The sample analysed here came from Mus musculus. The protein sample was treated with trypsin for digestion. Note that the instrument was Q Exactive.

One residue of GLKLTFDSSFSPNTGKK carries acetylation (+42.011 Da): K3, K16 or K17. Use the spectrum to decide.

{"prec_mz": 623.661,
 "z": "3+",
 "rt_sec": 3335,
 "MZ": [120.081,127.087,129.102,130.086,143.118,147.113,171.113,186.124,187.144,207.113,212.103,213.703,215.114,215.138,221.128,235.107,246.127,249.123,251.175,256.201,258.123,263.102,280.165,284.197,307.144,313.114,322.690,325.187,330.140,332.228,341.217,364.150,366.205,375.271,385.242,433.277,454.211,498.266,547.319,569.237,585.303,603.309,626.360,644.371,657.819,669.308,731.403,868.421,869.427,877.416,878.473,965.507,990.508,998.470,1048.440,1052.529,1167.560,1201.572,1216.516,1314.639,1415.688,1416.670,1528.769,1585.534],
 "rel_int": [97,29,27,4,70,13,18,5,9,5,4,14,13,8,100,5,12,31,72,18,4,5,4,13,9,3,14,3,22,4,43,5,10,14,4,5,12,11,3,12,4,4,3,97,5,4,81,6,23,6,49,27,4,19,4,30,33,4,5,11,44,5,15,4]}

The fragment evidence, y_6 at 644.371, y_7 at 731.403 and y_8 at 878.473, agrees with K3 but not with K16. What is seen for y_6 at 644.371, y_7 at 731.403 and y_8 at 878.473 fits K3 and does not fit K17. With the modification at K3, the peptide reads GLK[+42.0106]LTFDSSFSPNTGKK.

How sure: 0.99
Assignments: 147.113 [y_1], 332.228 [y_3], 433.277 [y_4], 547.319 [y_5], 644.371 [y_6], 322.690 [y_6(2+)], 731.403 [y_7], 366.205 [y_7(2+)], 878.473 [y_8], 965.507 [y_9], 1052.529 [y_10], 1167.560 [y_11], 1314.639 [y_12], 657.819 [y_12(2+)], 1415.688 [y_13], 1528.769 [y_14], 171.113 [b_2], 341.217 [b_3], 129.102 [y_1-H2O], 130.086 [y_1-NH3], 626.360 [y_6-H2O], 143.118 [a_2], 186.124 [int(GK)], 187.144 [int(LT-CO)], 207.113 [int(SF-CO)], 212.103 [int(PN)], 215.138 [int(LT)], 221.128 [int(TF-CO)], 235.107 [int(SF)], 249.123 [int(TF)], 256.201 [int(LK[+42.0106]-CO)], 263.102 [int(FD)], 284.197 [int(LK[+42.0106])], 364.150 [int(TFD)], 385.242 [int(K[+42.0106]LT)], 498.266 [int(PNTGK)], 120.081 [imm(F)]